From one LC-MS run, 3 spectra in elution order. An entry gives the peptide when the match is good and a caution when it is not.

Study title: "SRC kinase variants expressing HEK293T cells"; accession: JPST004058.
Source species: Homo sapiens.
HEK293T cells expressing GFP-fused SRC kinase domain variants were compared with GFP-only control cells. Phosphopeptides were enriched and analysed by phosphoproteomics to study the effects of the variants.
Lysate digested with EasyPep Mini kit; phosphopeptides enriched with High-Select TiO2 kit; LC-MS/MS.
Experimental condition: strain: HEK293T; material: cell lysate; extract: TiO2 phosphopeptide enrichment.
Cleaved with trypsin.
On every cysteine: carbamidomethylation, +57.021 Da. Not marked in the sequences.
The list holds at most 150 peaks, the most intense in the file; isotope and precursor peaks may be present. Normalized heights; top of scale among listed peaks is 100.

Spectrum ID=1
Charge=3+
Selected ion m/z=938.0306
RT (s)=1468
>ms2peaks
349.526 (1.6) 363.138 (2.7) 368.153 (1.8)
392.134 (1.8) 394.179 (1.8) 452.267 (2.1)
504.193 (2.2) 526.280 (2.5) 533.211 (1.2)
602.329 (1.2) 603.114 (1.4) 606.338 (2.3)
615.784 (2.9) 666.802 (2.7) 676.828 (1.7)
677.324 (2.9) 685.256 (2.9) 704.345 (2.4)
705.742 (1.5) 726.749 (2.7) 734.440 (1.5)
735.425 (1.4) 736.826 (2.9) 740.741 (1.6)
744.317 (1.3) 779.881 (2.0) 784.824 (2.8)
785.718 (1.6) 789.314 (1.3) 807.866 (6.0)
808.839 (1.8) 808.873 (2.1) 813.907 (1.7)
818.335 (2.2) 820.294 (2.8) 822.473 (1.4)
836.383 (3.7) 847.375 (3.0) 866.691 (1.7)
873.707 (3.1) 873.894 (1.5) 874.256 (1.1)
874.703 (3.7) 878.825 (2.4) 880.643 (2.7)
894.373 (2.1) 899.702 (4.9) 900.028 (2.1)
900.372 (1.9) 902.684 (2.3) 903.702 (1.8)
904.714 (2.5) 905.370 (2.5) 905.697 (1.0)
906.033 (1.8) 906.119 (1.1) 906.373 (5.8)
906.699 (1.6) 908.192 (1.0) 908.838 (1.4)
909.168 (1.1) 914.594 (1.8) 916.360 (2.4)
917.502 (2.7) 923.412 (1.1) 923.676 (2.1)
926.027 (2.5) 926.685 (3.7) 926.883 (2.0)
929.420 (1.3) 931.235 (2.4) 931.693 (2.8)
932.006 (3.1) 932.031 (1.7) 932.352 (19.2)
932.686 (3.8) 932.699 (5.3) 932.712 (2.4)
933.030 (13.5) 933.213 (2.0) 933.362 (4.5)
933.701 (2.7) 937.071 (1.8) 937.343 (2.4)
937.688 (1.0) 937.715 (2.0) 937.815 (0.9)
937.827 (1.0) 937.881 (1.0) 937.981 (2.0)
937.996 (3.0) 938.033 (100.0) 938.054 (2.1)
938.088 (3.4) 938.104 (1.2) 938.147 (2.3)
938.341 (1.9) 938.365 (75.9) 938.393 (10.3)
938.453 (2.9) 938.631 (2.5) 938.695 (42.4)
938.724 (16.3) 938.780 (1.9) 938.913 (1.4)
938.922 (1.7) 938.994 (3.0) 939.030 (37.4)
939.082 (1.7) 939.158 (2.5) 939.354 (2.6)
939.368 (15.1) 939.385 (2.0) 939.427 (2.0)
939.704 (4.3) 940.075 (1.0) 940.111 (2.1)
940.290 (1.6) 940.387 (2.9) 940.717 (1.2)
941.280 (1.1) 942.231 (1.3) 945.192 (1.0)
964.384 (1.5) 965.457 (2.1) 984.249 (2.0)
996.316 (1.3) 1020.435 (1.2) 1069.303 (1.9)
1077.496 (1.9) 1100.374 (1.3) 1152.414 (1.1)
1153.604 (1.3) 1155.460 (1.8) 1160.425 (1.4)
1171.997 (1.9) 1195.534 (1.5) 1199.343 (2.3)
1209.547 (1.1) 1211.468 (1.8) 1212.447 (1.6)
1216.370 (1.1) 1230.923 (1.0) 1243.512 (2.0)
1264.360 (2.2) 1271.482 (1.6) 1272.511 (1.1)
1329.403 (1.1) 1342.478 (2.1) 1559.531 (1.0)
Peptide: KQQHVISTEEGDMMET[+79.9663]NS[+79.9663]TDDEK
How sure: 40%
Other possibilities: KQQHVISTEEGDMMETNS[+79.9663]T[+79.9663]DDEK - 30%; KQQHVISTEEGDMMET[+79.9663]NST[+79.9663]DDEK - 15%
Neutral mass: 2811.070 Da
Peak labels (best match): b9^2+ = 526.28; b12^2+ = 676.83; b6 = 734.44; b14^2+ = 807.87; p-H3PO4^3+ = 905.37; p-H3PO4^3+ M+1 = 905.70; p-H3PO4^3+ M+2 = 906.03; p-H3PO4^3+ M+3 = 906.37; p-NH3^3+ = 932.35; p-NH3^3+ M+1 = 932.69; p^3+ = 938.03; y16^2+ = 996.32; y8 = 1069.30; y9-H3PO4 = 1100.37; b20^2+ = 1211.47; y10 = 1329.40; y22^2+ = 1342.48

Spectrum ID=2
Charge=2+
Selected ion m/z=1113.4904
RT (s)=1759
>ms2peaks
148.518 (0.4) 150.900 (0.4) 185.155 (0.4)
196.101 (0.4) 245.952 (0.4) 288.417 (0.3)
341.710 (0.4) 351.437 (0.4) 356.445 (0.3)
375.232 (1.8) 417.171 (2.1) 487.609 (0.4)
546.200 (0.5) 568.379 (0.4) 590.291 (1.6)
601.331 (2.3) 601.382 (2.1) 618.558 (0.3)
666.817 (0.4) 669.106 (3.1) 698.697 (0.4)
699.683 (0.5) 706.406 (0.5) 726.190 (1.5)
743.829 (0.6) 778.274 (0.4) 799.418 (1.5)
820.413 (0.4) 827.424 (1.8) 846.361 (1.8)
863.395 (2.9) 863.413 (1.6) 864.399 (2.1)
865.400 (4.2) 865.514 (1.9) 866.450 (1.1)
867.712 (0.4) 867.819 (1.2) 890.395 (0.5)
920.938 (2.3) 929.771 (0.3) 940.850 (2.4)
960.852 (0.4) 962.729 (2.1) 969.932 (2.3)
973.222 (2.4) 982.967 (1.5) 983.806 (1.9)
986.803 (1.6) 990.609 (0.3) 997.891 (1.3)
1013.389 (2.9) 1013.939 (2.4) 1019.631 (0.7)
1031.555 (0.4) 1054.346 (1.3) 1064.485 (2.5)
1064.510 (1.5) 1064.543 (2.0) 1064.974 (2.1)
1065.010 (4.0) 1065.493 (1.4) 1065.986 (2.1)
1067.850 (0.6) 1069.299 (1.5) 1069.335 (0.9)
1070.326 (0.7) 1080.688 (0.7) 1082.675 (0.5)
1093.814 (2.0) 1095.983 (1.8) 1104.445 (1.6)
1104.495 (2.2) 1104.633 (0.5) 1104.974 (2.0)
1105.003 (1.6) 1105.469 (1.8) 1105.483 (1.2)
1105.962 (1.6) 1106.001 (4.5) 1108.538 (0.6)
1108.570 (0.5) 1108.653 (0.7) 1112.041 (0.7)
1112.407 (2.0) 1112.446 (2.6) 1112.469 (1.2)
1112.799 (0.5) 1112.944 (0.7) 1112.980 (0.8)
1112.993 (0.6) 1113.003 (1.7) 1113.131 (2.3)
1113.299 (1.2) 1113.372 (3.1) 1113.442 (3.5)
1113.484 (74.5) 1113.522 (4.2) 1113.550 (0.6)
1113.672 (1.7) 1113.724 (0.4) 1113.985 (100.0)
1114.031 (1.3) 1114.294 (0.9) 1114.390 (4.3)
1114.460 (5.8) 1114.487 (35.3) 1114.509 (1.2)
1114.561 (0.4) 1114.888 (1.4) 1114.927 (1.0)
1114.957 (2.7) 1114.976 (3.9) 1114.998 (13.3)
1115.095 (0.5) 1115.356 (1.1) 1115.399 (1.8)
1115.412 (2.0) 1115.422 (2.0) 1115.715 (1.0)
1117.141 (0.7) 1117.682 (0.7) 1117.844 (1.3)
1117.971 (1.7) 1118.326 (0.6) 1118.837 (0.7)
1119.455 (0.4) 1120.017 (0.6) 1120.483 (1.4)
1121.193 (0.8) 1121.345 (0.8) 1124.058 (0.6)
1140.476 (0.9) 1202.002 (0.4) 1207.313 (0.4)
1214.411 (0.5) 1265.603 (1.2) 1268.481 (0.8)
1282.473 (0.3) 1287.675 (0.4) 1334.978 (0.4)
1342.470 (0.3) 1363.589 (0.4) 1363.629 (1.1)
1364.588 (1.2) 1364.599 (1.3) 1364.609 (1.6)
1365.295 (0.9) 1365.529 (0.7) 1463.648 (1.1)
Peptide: NSSQSLM[+15.9949]VPQSGS[+79.9663]PEPESIR
How sure: 80%
Other possibilities: NSSQSLM[+15.9949]VPQS[+79.9663]GSPEPESIR - 10%
Neutral mass: 2224.966 Da
Peak labels (best match): y3 = 375.23; b4 = 417.17; y5 = 601.33; y7 = 827.42; b8-NH3 = 846.36; b8 = 863.40; b8 M+1 = 864.40; p-H3PO4^2+ = 1064.51; p-H2O^2+ = 1104.50; p-NH3^2+ = 1104.97; p-H2O^2+ M+1 = 1105.00; p-NH3^2+ M+1 = 1105.47; p-NH3^2+ M+1 = 1105.48; p-NH3^2+ M+2 = 1105.96; p^2+ = 1113.48; y10-H2O = 1120.48; y12-H3PO4 = 1265.60; y12 = 1363.59

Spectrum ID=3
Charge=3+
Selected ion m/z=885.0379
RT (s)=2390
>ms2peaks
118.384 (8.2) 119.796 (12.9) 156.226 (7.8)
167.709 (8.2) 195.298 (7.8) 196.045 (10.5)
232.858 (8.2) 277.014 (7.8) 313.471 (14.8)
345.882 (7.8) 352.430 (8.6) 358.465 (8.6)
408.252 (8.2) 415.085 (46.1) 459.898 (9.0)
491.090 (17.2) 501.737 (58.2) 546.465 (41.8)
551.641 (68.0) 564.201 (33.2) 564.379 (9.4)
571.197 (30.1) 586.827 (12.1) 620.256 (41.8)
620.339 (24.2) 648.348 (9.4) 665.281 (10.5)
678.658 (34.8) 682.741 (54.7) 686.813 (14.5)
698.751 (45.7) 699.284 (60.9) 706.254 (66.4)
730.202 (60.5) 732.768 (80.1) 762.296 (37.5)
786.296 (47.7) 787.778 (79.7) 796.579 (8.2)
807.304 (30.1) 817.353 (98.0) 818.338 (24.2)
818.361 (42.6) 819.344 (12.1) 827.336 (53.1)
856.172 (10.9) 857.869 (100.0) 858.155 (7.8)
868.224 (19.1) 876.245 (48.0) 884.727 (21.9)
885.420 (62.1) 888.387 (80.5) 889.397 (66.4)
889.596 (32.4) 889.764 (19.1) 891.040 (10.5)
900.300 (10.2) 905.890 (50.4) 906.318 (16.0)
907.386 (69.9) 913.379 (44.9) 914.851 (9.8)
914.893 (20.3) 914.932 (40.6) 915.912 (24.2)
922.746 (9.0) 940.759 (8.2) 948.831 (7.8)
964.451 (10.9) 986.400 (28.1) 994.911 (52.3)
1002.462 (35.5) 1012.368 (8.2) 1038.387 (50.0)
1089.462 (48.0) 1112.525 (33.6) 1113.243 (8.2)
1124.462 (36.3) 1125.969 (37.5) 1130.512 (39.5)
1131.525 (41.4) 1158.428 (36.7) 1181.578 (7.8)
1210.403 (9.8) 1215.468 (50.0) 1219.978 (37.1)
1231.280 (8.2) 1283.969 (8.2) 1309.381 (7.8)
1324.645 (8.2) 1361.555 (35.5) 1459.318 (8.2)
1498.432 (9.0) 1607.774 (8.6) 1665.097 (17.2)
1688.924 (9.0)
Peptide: EEFASTCPDDEEIELAY[+79.9663]EQVAK
How sure: 90%
Matched intensity: 27%
Bond coverage: 7 of 21
Neutral mass: 2652.092 Da
Order not shown by the fragments: E1-F3, A4-T6, P8-E11, E12-I13, E14-L15, Y17-K22
Peak labels: b6 = 665.28; y11^2+ = 686.81; int PDDEEI = 699.28; b7-H2O = 807.30; y6 = 817.35; y6 M+1 = 818.36; y14-NH3^2+ = 857.87; y7 = 888.39; y7 M+1 = 889.40; y15-H2O^2+ = 905.89; y15^2+ = 914.89; y16-NH3^2+ = 986.40; y16^2+ = 994.91; y19^2+ = 1124.46; y9 = 1130.51; y9 M+1 = 1131.53